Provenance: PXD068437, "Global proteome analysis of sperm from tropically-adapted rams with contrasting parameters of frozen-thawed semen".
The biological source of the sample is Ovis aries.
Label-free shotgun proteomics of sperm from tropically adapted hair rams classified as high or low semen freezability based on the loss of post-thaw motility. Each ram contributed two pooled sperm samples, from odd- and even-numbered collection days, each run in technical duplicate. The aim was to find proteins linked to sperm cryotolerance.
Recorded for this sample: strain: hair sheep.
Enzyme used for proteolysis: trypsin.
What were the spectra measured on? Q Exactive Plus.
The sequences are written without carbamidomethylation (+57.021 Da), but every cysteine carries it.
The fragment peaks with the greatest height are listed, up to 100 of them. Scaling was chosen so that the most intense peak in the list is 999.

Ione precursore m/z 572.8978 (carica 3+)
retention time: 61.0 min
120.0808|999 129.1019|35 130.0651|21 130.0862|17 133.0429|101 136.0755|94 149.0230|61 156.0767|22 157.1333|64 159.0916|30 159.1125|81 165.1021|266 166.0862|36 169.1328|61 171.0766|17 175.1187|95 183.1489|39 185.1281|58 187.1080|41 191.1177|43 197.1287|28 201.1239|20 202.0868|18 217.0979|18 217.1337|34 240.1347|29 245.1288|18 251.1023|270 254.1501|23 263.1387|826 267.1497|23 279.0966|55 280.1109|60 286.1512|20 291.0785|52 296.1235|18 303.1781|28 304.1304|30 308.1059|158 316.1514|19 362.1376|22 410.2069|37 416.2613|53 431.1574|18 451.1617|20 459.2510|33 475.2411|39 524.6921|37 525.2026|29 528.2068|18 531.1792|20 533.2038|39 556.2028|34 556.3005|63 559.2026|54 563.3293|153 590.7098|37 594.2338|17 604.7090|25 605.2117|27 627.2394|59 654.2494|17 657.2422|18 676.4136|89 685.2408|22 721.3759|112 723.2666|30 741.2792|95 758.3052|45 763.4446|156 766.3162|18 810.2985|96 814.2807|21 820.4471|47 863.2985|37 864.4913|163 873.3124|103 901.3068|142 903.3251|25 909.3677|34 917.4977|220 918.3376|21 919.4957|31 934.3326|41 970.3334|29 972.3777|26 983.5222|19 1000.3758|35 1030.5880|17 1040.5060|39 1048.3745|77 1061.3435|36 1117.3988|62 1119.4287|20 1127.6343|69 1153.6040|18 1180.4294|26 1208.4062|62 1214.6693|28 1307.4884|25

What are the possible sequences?
FCSESDHANCVFPF (very strong)

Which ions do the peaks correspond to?
120.08 (Imm-F) | 263.14 (y2) | 308.11 (b2) | 133.04 (Imm-C(cam)) | 1048.37 (b9) | 1208.41 (b10) | 280.11 (a2) | 934.33 (b8) | 410.21 (y3) | 863.30 (b7) | 524.69 (b9^2+) | 166.09 (y1) | 605.21 (b10^2+ iso1) | 604.71 (b10^2+) | 766.32 (y6-NH3) | 245.13 (y2-H2O)

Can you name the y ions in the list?
y1, y2 and y3.